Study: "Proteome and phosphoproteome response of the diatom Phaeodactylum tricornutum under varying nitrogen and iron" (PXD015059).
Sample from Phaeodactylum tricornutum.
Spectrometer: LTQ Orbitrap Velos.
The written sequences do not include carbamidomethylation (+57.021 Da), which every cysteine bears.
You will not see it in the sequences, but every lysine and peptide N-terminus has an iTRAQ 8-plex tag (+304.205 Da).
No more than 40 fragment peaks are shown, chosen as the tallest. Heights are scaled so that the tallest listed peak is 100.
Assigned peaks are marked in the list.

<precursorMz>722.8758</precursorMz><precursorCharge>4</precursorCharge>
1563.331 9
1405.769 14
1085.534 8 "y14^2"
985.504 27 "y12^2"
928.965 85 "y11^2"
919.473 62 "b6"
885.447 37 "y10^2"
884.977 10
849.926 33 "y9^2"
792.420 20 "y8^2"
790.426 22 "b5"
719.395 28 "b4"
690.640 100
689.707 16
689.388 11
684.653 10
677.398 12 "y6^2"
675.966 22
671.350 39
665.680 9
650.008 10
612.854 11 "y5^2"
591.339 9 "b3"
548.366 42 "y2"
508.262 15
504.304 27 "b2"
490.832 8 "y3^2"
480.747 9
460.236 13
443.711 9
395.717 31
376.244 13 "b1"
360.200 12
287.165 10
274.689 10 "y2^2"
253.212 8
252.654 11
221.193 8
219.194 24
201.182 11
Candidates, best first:
  AQSQAELSADDDEDEKPK	secure
Theoretical neutral mass: 2887.4815 Da